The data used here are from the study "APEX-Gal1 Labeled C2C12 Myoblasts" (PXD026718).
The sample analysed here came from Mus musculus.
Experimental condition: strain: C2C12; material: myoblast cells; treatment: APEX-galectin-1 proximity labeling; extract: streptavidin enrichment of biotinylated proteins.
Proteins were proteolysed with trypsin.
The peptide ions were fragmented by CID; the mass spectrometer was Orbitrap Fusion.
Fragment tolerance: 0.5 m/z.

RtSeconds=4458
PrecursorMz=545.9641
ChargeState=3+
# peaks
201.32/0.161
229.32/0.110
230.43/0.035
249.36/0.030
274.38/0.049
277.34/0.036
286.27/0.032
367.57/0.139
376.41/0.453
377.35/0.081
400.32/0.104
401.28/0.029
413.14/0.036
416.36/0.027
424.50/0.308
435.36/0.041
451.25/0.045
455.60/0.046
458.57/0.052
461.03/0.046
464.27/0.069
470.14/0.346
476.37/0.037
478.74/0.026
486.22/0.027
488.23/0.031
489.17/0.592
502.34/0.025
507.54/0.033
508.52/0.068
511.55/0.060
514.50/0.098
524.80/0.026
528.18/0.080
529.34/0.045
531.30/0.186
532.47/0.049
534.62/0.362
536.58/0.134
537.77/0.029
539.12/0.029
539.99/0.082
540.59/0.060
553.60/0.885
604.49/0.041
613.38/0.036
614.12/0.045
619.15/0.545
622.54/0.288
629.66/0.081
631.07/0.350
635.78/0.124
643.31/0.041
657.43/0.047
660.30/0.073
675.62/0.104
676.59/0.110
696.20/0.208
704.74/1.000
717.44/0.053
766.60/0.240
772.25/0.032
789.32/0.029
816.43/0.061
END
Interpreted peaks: 376.41 = y1, 367.57 = y2++, 424.50 = y3++, 489.17 = y4++, 553.60 = y5++, 619.15 = y6++, 704.74 = y8++, 470.14 = y8+++, 229.32 = b2, 286.27 = b3, 400.32 = b4, 531.30 = b5, 660.30 = b6, 789.32 = b7, 631.07 = b9++, 201.32 = a2, 377.35 = y1 M+1, 401.28 = b4 M+1, 532.47 = b5 M+1
Ranked matches:
#1 DLGNMEENK(tmt)K(tmt): secure, 99%
Mods: a TMT 6/10/11-plex tag on K9 and a TMT 6/10/11-plex tag on K10
Elemental formula: C63[13C]8H120N16[15N]2O23S
Monoisotopic mass: 1634.8704 Da
Mass error: +0.1 ppm
Intensity explained: 63%
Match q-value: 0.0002
Source protein: CD166 antigen (Alcam, Q61490)
Protein positions: 564-573
Measured neutral mass: 1634.870 Da
Residues the ladder does not order: D1-L2